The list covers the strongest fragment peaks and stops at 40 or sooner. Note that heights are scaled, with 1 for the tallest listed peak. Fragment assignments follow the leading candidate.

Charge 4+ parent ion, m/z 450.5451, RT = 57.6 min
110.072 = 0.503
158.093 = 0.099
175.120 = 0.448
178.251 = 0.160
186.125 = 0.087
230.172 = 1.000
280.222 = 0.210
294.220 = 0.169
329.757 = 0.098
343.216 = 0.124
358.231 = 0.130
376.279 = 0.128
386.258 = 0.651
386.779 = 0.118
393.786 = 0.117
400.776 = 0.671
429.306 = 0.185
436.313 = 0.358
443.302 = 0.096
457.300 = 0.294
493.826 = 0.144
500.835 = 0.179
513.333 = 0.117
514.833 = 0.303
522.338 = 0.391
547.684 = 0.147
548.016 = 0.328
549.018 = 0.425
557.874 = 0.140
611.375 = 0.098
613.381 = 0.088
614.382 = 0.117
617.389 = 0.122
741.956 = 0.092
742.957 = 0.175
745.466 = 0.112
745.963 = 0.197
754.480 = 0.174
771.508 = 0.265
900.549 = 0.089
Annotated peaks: 175.120 is y1 +R; 771.508 is y5; 386.258 is y5++; 900.549 is y6 +E; 294.220 is b1++ +(tmt)-K(tmt); 400.776 is b3++ +VN; 514.833 is b5++ +VE; 158.093 is y1-NH3; 754.480 is y5-NH3; 230.172 is cleaved tag
Peptide call: (tmt)-K(tmt)VNVEPAK(tmt)AR, probability 99%
Calculated monoisotopic mass: 1798.1397 Da
Precursor mass error: +6.4 ppm
Source protein: ATP-dependent RNA helicase CshA (Dhaf_3118, B8G080)
Observed mass: 1798.151 Da
Order not fixed by the main ion series: V2-N3, P6-A9

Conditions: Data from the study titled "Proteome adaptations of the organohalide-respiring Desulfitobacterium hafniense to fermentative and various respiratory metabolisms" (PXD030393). The biological source of the sample is Desulfitobacterium hafniense DCB-2. Sample conditions: strain: DCB-2; material: cells; extract: OFF-Gel peptide fraction; fraction: 12. enzyme=trypsin. Fragmentation by HCD; spectra measured on Orbitrap Fusion Lumos.